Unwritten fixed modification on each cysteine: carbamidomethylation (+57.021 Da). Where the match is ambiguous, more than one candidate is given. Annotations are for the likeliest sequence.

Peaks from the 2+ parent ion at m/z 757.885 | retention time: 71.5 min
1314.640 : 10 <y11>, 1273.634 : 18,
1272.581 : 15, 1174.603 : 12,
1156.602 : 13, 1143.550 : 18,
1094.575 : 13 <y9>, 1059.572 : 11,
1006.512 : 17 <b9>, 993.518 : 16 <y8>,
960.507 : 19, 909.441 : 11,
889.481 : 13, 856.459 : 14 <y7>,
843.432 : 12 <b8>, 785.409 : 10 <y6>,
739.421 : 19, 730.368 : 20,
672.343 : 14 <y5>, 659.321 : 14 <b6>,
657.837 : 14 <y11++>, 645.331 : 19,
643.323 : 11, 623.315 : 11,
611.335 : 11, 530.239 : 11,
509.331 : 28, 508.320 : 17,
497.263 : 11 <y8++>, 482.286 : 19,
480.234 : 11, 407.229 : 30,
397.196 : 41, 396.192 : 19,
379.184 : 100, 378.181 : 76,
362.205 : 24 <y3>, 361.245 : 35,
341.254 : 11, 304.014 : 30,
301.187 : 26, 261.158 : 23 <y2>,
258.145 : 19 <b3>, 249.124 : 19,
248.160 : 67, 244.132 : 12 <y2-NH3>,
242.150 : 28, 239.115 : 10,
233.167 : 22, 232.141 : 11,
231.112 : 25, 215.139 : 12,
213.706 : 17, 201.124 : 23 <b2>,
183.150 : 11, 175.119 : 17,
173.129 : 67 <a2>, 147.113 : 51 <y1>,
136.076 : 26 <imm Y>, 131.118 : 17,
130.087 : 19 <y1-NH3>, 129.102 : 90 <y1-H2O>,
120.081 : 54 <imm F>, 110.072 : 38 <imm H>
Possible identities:
#1 SIGYTHALYFTNK: confident
Intensity explained: 39%
Backbone bonds with an ion: 11 of 12
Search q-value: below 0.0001
Order taken from the database: S1-I2

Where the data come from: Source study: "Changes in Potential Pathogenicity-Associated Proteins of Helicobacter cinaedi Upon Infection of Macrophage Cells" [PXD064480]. The sample under study is from Helicobacter cinaedi CCUG 18818 = ATCC BAA-847. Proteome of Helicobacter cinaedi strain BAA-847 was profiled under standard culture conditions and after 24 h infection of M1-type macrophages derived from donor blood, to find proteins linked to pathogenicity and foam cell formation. Sample conditions: strain: ATCC BAA-847. Digestion was done with trypsin. Instrument = Q Exactive HF.